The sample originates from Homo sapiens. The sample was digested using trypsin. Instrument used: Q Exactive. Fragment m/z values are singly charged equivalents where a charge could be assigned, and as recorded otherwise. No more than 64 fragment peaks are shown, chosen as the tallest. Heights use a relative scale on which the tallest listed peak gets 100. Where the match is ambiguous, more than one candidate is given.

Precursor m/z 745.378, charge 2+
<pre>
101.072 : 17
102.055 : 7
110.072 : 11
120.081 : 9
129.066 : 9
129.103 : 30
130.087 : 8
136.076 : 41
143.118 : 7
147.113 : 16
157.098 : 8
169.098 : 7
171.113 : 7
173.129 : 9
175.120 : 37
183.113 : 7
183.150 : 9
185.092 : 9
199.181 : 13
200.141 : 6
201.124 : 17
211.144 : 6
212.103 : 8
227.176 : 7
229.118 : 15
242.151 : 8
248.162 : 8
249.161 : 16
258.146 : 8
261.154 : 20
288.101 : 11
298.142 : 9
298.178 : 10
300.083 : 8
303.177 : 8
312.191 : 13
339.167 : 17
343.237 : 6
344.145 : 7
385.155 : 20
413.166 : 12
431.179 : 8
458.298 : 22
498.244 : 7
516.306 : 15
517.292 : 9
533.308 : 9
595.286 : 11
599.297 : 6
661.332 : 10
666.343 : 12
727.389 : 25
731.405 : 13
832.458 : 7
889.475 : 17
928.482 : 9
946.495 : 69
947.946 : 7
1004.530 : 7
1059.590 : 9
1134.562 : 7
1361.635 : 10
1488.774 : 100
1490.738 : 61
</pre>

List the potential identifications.
LDDSLGGTSEVIQR [99%]

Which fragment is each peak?
946.495	y9
175.120	y1
889.475	y8
201.124	a2
101.072	imm Q
229.118	b2
731.405	y6
413.166	b4-H2O
928.482	y9-H2O
1059.590	y10
431.179	b4
303.177	y2
258.146	int(SLG)
344.145	b3
832.458	y7
102.055	imm E